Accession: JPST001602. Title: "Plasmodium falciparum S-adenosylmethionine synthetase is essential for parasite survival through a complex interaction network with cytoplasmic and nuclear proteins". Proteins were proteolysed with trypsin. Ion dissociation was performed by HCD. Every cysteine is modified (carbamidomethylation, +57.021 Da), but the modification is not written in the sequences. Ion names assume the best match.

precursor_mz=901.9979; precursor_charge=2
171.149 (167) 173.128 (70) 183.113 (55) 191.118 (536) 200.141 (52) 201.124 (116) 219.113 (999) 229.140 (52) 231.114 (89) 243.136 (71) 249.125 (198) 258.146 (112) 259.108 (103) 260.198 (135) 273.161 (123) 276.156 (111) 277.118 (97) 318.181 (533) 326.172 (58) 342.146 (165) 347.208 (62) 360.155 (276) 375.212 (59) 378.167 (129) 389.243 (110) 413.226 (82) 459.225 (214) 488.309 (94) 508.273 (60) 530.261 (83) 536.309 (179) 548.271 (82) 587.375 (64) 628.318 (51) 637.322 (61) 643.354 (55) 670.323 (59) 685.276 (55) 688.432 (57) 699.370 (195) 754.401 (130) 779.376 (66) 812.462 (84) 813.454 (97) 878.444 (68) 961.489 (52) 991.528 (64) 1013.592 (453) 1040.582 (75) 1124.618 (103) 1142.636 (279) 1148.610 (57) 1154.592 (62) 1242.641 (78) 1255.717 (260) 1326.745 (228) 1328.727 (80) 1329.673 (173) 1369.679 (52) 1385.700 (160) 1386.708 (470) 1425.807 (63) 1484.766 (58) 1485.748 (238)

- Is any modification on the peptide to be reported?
  The answer is no.

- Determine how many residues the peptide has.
  Length: 16 residues.

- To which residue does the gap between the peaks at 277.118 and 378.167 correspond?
  The residue mass of threonine (T) is 101.048, which matches the gap of 101.049.

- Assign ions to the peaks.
  249.125 is a2+, 259.108 is b2-H2O+, 260.198 is y2+, 277.118 is b2+, 326.172 is internal PDI, 360.155 is b3-H2O+, 378.167 is b3+, 459.225 is b4-H2O+, 488.309 is y4+, 530.261 is b5-H2O+, 548.271 is b5+, 587.375 is y5+, 643.354 is b6-H2O+, 688.432 is y6+, 1013.592 is y9+, 1124.618 is y10-H2O+, 1142.636 is y10+, 1255.717 is y11+, 1326.745 is y12+, 1425.807 is y13+

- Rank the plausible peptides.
  EFTVAIEPDITVLDLK
Match confidence: firm, 99%
Lower-ranked matches: none in contention
Likely also present: AFVVGSSDNLLYFIEK (2+), giving 219.113 is b2+, 276.156 is y2+, 318.181 is b3+, 389.243 is y3+, 536.309 is y4+, 699.370 is y5+, 812.462 is y6+, 1385.700 is y12+, 1484.766 is y13+